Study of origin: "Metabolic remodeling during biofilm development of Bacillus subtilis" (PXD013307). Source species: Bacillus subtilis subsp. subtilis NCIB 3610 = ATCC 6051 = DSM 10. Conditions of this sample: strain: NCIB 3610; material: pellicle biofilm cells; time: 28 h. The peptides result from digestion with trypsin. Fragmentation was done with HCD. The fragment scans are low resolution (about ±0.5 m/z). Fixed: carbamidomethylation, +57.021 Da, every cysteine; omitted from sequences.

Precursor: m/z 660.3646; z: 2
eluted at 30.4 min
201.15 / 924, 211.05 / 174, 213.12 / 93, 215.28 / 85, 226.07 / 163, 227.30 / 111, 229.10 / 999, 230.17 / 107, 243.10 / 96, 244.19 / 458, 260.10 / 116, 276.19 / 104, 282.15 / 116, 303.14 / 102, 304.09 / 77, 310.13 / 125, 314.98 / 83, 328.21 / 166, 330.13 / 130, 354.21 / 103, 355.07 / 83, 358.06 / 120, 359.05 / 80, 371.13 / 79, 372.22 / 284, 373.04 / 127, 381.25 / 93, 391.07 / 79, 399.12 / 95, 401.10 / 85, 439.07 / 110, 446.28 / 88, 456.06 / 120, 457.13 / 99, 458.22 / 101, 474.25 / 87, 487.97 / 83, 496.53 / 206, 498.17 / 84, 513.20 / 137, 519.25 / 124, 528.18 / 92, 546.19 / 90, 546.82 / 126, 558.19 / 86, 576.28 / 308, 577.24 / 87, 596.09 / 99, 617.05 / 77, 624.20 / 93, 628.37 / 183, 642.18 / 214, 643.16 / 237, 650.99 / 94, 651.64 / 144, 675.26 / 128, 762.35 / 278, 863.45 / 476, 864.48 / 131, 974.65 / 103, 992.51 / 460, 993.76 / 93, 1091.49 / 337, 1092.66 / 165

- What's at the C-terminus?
  That is lysine (K).

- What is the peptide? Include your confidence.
  EVVETSVGFKPK (prob. 99%)

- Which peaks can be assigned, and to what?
  244.19 = y2, 372.22 = y3, 519.25 = y4, 576.28 = y5, 675.26 = y6, 762.35 = y7, 863.45 = y8, 992.51 = y9, 1091.49 = y10, 229.10 = b2, 328.21 = b3, 558.19 = b5, 226.07 = y2-H2O, 354.21 = y3-H2O, 211.05 = b2-H2O, 310.13 = b3-H2O, 201.15 = a2, 577.24 = y5 isotope, 864.48 = y8 isotope, 1092.66 = y10 isotope